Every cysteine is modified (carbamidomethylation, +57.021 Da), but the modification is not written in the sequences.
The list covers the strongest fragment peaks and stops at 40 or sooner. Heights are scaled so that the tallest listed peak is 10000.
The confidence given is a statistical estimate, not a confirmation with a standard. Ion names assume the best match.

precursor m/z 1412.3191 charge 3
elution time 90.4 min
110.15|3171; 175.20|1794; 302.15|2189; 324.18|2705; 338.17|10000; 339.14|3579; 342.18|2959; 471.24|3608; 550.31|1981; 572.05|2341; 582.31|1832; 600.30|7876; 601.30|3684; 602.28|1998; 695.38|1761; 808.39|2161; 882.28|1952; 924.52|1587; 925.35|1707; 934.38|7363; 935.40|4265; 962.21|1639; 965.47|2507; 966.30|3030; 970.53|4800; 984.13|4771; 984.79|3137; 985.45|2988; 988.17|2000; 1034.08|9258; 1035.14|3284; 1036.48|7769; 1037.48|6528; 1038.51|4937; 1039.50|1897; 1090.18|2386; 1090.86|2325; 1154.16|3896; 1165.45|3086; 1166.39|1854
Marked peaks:
175.20 → y1
338.17 → y2
695.38 → y6
808.39 → y7
1036.48 → y9
1165.45 → y10
342.18 → b3
471.24 → b4
600.30 → b5
924.52 → b8
934.38 → b17(2+)
984.13 → b18(2+)
1090.18 → b20(2+)
1154.16 → b21(2+)
324.18 → b3-H2O
582.31 → b5-H2O
110.15 → immonium H
601.30 → b5 13C
1166.39 → y10 13C
Top candidate: GFHEEPQVLHYDADDGGVVLQPGM(ox)TFTIEPMLNAGDYR
How sure: probable, 90%
Elemental formula: C187H276N48O61S2 | Precursor mass error: -1.4 ppm | Explained intensity: 52% | Bonds covered: 14 of 37 | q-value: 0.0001 | Precursor neutral mass: 4233.935 Da | Order not fixed by the main ion series: G1-H3, P6-V8, L9-G17, V19-L20, P22-I28, P30-M31, N33-D36

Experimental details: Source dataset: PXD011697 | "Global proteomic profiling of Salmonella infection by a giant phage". Organism of origin: Salmonella phage SPN3US. Recorded for this sample: material: cells; medium: M9CA medium with glucose. Protein digestion was performed with trypsin. Run on Orbitrap Fusion Lumos. Expect fragment mass errors of up to 0.5 m/z.